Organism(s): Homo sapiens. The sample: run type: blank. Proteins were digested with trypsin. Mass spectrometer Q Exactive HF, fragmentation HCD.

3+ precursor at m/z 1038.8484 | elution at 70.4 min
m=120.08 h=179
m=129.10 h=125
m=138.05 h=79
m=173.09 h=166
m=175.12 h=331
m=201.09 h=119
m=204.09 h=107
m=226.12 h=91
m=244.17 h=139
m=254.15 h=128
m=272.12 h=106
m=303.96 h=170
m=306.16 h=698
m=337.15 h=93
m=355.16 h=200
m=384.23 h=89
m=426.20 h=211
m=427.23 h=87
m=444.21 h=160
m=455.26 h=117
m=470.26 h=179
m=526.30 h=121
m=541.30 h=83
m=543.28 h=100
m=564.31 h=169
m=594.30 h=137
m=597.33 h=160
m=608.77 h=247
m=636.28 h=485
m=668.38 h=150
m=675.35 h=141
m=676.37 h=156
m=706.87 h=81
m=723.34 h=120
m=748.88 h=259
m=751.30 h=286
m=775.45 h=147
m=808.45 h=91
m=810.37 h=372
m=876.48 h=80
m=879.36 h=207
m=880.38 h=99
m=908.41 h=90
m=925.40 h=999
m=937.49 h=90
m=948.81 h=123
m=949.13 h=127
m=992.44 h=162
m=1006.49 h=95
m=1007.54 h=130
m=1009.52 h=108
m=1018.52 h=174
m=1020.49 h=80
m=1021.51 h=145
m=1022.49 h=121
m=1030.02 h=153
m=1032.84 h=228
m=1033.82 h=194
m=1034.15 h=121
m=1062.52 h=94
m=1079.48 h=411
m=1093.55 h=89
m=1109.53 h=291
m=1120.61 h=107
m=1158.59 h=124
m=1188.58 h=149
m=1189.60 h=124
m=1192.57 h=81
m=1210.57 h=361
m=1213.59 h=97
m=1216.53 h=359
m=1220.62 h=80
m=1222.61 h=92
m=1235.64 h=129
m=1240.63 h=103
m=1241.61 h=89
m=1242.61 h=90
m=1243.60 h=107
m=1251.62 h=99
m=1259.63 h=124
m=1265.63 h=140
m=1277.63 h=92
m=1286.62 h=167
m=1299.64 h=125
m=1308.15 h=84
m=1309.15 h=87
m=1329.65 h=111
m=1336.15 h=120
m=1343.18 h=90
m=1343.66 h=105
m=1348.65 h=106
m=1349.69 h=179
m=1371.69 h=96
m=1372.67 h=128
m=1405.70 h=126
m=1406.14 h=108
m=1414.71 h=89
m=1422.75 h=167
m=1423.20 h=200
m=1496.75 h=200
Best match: EAATAVEQEKEILLEMIHSIQN[Deamidated]SQDMR
Certainty: confident, 99%
Modified residues: deamidation on N22
Precursor mass error: +7.2 ppm
Matched intensity: 35%
Bonds covered: 16 of 26
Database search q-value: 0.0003
Measured neutral mass: 3113.523 Da
Order not shown by the fragments: E1-A2, E7-E9, K10-I12, L14-I17, S23-D25
Ion assignments: 175.12 -> y1 | 306.16 -> y2 | 636.28 -> y5 | 751.30 -> y6 | 879.36 -> y7 | 992.44 -> y8 | 1079.48 -> y9 | 1216.53 -> y10 | 608.77 -> y10++ | 1093.55 -> y18++ | 1286.62 -> y21++ | 1336.15 -> y22++ | 1371.69 -> y23++ | 201.09 -> b2 | 272.12 -> b3 | 444.21 -> b5 | 543.28 -> b6 | 1299.64 -> b12 | 706.87 -> b13++ | 1018.52 -> b18++ | 1020.49 -> y17-H2O++ | 1213.59 -> y20-NH3++ | 1277.63 -> y21-H2O++ | 355.16 -> b4-H2O | 426.20 -> b5-H2O | 1009.52 -> b18-H2O++ | 173.09 -> a2 | 1032.84 -> parent-H2O+++